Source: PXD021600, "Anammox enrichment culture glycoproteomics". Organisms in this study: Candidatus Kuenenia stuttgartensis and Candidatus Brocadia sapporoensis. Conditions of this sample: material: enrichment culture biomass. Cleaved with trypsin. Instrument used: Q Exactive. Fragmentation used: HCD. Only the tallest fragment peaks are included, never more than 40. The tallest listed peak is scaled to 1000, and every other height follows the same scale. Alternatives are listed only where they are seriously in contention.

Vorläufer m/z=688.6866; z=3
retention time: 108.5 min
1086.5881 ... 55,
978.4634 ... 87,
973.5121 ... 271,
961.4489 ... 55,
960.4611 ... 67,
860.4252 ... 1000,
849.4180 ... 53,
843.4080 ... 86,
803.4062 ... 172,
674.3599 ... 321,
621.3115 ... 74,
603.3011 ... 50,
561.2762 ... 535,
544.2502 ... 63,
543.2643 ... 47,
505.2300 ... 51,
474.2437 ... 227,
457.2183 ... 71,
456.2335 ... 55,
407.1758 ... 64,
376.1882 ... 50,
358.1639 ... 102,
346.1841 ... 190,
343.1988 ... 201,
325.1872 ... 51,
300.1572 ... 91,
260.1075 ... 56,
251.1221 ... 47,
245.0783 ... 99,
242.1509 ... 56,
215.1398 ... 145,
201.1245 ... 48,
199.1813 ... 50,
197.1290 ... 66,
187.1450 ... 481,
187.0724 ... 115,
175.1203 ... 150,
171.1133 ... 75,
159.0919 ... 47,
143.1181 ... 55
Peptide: TIQMFLDEIIGELSQGNR (99%)
Elemental formula: C89H146N24O30S
Monoisotopic mass: 2063.0357 Da
Matched intensity: 97%
Bond coverage: 13 of 17
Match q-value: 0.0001
Identified fragments: 143.12 -> int. IG-CO, 171.11 -> int. IG, 175.12 -> y1, 187.07 -> int. GE, 187.15 -> a2, 197.13 -> b2-H2O, 201.12 -> int. LS, 215.14 -> b2, 242.15 -> int. IQ, 245.08 -> int. DE, 260.11 -> int. QM, 300.16 -> int. IGE, 325.19 -> b3-H2O, 343.20 -> b3, 346.18 -> y3, 358.16 -> int. LDE, 376.19 -> int. FLD, 407.18 -> int. QMF, 456.23 -> b4-H2O, 457.22 -> b4-NH3, 474.24 -> b4, 505.23 -> int. FLDE, 543.26 -> y5-H2O, 544.25 -> y5-NH3, 561.28 -> y5, 603.30 -> b5-H2O, 621.31 -> b5, 674.36 -> y6, 803.41 -> y7, 843.41 -> y8-NH3, 849.42 -> b7, 860.43 -> y8, 960.46 -> b8-H2O, 961.45 -> b8-NH3, 973.51 -> y9, 978.46 -> b8, 1086.59 -> y10